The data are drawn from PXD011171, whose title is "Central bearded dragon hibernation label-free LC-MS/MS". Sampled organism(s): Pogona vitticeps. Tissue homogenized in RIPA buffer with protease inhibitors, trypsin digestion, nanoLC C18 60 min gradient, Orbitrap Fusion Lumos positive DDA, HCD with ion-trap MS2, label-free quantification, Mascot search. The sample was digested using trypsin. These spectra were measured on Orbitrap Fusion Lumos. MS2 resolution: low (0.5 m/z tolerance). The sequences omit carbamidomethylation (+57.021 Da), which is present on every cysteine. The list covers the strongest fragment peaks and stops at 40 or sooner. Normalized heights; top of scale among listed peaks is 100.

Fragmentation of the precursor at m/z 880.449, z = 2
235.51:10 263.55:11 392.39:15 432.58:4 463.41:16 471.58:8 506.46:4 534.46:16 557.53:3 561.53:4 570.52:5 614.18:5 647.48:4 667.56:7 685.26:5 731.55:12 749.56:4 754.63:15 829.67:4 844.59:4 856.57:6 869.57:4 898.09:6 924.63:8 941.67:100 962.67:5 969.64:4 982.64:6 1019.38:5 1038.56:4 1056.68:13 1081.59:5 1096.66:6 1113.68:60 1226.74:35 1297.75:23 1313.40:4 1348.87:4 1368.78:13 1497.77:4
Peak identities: 432.58 [y3]; 561.53 [y4]; 731.55 [y6]; 844.59 [y7]; 941.67 [y8]; 471.58 [y8(2+)]; 1056.68 [y9]; 1113.68 [y10]; 557.53 [y10(2+)]; 1226.74 [y11]; 614.18 [y11(2+)]; 1297.75 [y12]; 1368.78 [y13]; 685.26 [y13(2+)]; 1497.77 [y14]; 749.56 [y14(2+)]; 263.55 [b2]; 392.39 [b3]; 463.41 [b4]; 534.46 [b5]; 647.48 [b6]; 924.63 [y8-NH3]; 1038.56 [y9-H2O]; 1096.66 [y10-NH3]; 235.51 [a2]; 506.46 [a5]
Suggested sequence: DFEAALGDPIGLEKER (99%)
PTMs: none | Elemental formula: C77H122N20O27 | Calculated mass: 1758.8788 Da | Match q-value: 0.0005 | From protein: Sorbin and SH3 domain-containing protein 1 isoform X1 (SORBS1, A0ABM5FZZ8) | Protein's organism: Pogona vitticeps | Measured neutral mass: 1758.883 Da | Stretches of unproven order: D1-F2, G11-L12, K14-R16